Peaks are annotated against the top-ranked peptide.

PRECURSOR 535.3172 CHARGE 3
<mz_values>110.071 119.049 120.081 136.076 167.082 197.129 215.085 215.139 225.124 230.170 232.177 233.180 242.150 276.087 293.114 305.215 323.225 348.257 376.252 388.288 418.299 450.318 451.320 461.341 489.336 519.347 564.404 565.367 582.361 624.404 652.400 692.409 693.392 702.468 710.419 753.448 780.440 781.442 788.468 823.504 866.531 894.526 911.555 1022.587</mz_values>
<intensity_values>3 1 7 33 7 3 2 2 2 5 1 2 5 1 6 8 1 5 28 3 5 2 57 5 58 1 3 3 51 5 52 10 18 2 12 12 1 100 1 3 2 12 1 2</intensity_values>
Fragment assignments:
m/z 451.320: y1
m/z 582.361: y2
m/z 710.419: y3
m/z 823.504: y4
m/z 376.252: b1
m/z 489.336: b2
m/z 652.400: b3
m/z 781.442: b4
m/z 894.526: b5
m/z 1022.587: b6
m/z 692.409: y3-H2O
m/z 693.392: y3-NH3
m/z 348.257: a1
m/z 461.341: a2
m/z 624.404: a3
m/z 753.448: a4
m/z 866.531: a5
m/z 242.150: int. LQ
m/z 293.114: int. YE
m/z 136.076: imm. Y
m/z 305.215: intact tag
Peptide candidates:
1. [TMTpro]-AIYELQMK[TMTpro] (confidence 0.99)
Mass error: -0.2 ppm
Matched intensity: 89%
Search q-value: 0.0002
From protein: Zinc finger ZZ-type and EF-hand domain containing 1 (Zzef1, D3ZG78)
Protein positions: 2487-2494
Taxon: Rattus norvegicus
Precursor neutral mass: 1602.930 Da

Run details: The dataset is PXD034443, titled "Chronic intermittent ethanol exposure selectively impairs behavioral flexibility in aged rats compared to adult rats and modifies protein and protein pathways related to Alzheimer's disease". Species sampled: Rattus norvegicus. Sample conditions: material: hippocampus; time: young adult (8 weeks old at start); tmt mix: ethanol gavage and water gavage rats; fraction: 10. Digestion: trypsin. MS instrument: Q Exactive HF.